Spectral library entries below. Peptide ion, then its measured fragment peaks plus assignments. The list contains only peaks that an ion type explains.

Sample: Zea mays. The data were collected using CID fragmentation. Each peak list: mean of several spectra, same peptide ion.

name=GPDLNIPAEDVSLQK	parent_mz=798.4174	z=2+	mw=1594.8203
# Peak m/z  Abund  Ion
270.102  52  b3
275.168  101  y2
341.213  26  internal-LNI
355.189  75  a4
383.190  69  b4
388.250  71  y3
475.281  64  y4
479.220  26  b5-H2O
480.204  199  b5-NH3
497.229  116  b5
574.349  45  y5
582.319  124  a6
583.315  68  a6 13C
592.298  42  b6-H2O
593.285  409  b6-NH3
610.313  474  b6
689.375  54  y6
707.354  33  b7
778.396  35  b8
789.892  57  precursor-NH3^2+
818.404  35  y7
889.446  81  y8
986.502  999  y9
1099.586  106  y10
1213.625  49  y11
$$$$
Conf.: almost certain

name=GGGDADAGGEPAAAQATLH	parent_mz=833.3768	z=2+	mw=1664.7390
# Peak m/z  Abund  Ion
302.100  52  internal-DAD
341.141  66  internal-GGEP
358.131  67  b5
439.226  56  internal-PAAAQ
441.239  71  y4
445.163  117  a6
473.152  321  b6
474.163  126  b6 13C
526.177  70  b7-H2O
569.291  168  y5
583.201  209  b8-H2O
588.291  75  y13-H2O^2+
601.214  99  b8
640.327  177  y6
658.234  55  b9
690.305  62  y15^2+
711.371  121  y7
759.276  131  a10
769.258  258  b10-H2O
787.280  440  b10
824.370  75  precursor-H2O^2+
824.861  100  precursor-NH3^2+
879.452  999  y9
1026.394  170  b13
1065.521  141  y11
1122.547  239  y12
1123.541  304  y12 13C
1193.570  85  y13
$$$$
Conf.: almost certain

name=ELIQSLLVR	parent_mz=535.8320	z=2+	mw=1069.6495
# Peak m/z  Abund  Ion
215.134  192  a2
243.127  120  b2
257.156  53  y2-NH3
274.180  59  y2
349.214  39  y6-H2O^2+
387.263  56  y3
388.260  29  y3 13C
467.246  29  b4-NH3
483.322  41  y4-NH3
500.348  65  y4
553.300  26  b5-H2O
570.357  83  y5-NH3
587.379  543  y5
666.360  15  b6-H2O
697.419  52  y6-H2O
698.409  113  y6-NH3
699.403  29  y6-NH3 13C
715.433  999  y6
828.514  457  y7
$$$$
Conf.: almost certain

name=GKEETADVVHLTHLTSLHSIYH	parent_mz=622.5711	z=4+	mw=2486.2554
# Peak m/z  Abund  Ion
186.119  255  b2
319.131  311  y2
444.201  172  b4
519.247  999  y4
545.250  153  b5
604.310  487  y10^2+
618.060  519  precursor-H2O^4+
618.308  800  precursor-NH3^4+
648.331  262  y17^3+
656.307  376  y5
682.015  506  y18^3+
700.346  144  b13-H2O^2+
709.346  678  b13^2+
731.307  551  b7
768.040  538  y20^3+
769.389  337  y6
779.902  567  y13^2+
829.428  406  y14^2+
829.940  400  y14^2+ 13C
830.375  576  b8
850.913  210  b16-H2O^2+
856.415  332  y7
857.433  188  y7 13C
971.989  286  y17^2+
972.498  450  y17^2+ 13C
1022.524  385  y18^2+
$$$$
Conf.: almost certain

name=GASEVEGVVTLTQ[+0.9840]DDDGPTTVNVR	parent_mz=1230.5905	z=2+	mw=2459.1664
# Peak m/z  Abund  Ion
327.126  62  b4-H2O
388.222  666  y3
426.191  104  b5-H2O
444.202  95  b5
487.291  372  y4
555.229  87  b6-H2O
573.241  352  b6
588.339  291  y5
602.277  189  a7
630.262  234  b7
701.344  193  a8
711.318  126  b8-H2O
729.330  984  b8
786.434  210  y7
810.386  123  b9-H2O
828.397  929  b9
843.455  359  y8
911.428  144  b10-H2O
929.439  348  b10
944.462  142  y18^2+
958.480  193  y9
1014.524  52  a11
1024.518  313  b11-H2O
1042.525  383  b11
1058.512  123  y20^2+
1073.510  159  y10
1188.543  209  y11
1189.527  221  y11 13C
1190.549  103  y11 13C2
1221.583  390  precursor-H2O^2+
1222.075  999  precursor-NH3^2+
1317.583  162  y12
1418.641  442  y13
1531.719  158  y14
$$$$
Conf.: almost certain